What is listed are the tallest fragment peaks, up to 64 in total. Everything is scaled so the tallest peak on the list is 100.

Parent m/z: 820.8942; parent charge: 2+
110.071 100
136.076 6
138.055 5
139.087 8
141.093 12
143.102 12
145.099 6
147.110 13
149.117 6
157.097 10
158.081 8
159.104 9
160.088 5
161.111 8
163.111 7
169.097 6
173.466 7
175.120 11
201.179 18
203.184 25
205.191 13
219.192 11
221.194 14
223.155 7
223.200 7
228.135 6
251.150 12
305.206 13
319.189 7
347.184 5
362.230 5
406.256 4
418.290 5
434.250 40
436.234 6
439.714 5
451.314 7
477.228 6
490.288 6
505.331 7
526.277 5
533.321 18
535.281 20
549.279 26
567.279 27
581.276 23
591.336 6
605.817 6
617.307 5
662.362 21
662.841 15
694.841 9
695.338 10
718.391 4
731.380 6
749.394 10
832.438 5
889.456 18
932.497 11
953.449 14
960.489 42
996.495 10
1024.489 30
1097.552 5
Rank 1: [+304.2054]-EVESM[+15.9949]GAHLNAY
Confidence: firm
Mods: an iTRAQ 8-plex tag on the N-terminus and oxidation on M5
Formula: C63[13C]7H109N18[15N]O24S
Error: -4.9 ppm
Measured neutral mass: 1639.774 Da
Assigned peaks: y5 617.307; b1 434.250; b2 533.321; b3 662.362; b4 749.394; b6 953.449; b7 1024.489; b8++ 581.276; b10++ 694.841; b4-H2O 731.380; b6-CH4SO 889.456; b7-CH4SO 960.489; b8-CH4SO 1097.552; a1 406.256; a2 505.331; a7 996.495; H immonium 110.071; Y immonium 136.076; b10++ M+1 695.338

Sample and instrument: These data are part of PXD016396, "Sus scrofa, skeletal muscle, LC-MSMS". The sample under study is from Sus scrofa domesticus. Sample conditions: run type: fraction series; strain: Duroc x Landrace x Large White crossbred; material: longissimus dorsi skeletal muscle; multiplexed diets: control (1.31% lysine), lysine deficiency (0.83% lysine), lysine rescue, pooled reference; fraction: 10. Protein digestion was performed with trypsin. How were the spectra acquired? On Orbitrap Fusion, using HCD.